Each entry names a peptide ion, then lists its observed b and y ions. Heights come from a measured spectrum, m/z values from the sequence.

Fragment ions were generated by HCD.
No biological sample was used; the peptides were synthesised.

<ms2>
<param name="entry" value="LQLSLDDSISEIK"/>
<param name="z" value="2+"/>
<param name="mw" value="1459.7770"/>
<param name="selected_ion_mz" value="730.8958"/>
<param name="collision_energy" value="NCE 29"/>
<mzs>147.1128 242.1499 260.1969 355.2340 389.2395 442.2660 476.2715 589.3555 674.3538 676.3876 791.4146 906.4415 1019.5255 1106.5576 1219.6416 1347.7002</mzs>
<intensities>4 100 6 14 2 5 15 3 2 10 13 28 24 69 97 1</intensities>
<annotation>"y(1)" "b(2)" "y(2)" "b(3)" "y(3)" "b(4)" "y(4)" "y(5)" "y(12)++" "y(6)" "y(7)" "y(8)" "y(9)" "y(10)" "y(11)" "y(12)"</annotation>
</ms2>

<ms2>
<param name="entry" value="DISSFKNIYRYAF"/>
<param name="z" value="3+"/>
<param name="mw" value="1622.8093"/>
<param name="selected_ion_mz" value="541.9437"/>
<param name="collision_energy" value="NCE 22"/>
<mzs>166.0863 229.1183 316.1503 556.2878 611.3244 654.8404 698.3564 719.3511 729.8724 792.3887</mzs>
<intensities>5 14 1 2 2 7 100 6 4 2</intensities>
<annotation>"y(1)" "b(2)" "b(3)" "y(4)" "y(9)++" "y(10)++" "y(11)++" "y(5)" "b(12)++" "b(7)"</annotation>
</ms2>

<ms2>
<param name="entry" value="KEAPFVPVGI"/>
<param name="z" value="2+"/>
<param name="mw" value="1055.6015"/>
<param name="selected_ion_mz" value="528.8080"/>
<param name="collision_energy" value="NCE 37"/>
<mzs>132.1019 189.1234 258.1448 288.1918 329.1819 336.6894 385.2445 426.2347 484.3130 573.3031 672.3715 769.4243 868.4927 925.5142</mzs>
<intensities>36 60 9 12 26 1 57 6 2 35 100 5 6 3</intensities>
<annotation>"y(1)" "y(2)" "b(2)" "y(3)" "b(3)" "b(6)++" "y(4)" "b(4)" "y(5)" "b(5)" "b(6)" "b(7)" "b(8)" "b(9)"</annotation>
</ms2>

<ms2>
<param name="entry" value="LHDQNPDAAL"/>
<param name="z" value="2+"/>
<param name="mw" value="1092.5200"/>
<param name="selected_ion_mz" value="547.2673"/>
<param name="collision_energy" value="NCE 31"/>
<mzs>132.1019 203.1390 251.1503 366.1772 410.6828 446.2014 486.2558 494.2358 608.2787 820.3584 891.3955 962.4326</mzs>
<intensities>47 48 14 16 38 24 12 12 100 51 62 42</intensities>
<annotation>"y(1)" "y(2)" "b(2)" "b(3)" "b(7)++" "b(8)++" "y(5)" "b(4)" "b(5)" "b(7)" "b(8)" "b(9)"</annotation>
</ms2>

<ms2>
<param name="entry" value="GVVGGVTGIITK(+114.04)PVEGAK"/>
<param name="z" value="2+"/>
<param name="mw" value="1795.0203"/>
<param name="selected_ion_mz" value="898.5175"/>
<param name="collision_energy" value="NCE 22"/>
<mzs>256.1656 275.1714 370.2085 404.2140 469.2769 570.3246 600.3351 627.3461 664.3826 713.9169 740.4301 742.4276 770.9383 820.4725 842.4730 853.5142 943.5207 954.5618 1056.6047 1169.6888 1196.6997 1226.7103 1327.7579 1392.8209 1540.8694</mzs>
<intensities>7 17 25 9 43 27 85 11 10 13 39 18 53 60 28 40 71 18 99 20 47 78 100 9 12</intensities>
<annotation>"b(3)" "y(3)" "b(5)" "y(4)" "b(6)" "b(7)" "y(6)" "b(8)" "y(12)++" "y(13)++" "b(9)" "y(14)++" "y(15)++" "y(16)++" "y(7)" "b(10)" "y(8)" "b(11)" "y(9)" "y(10)" "b(12)" "y(11)" "y(12)" "b(14)" "y(15)"</annotation>
</ms2>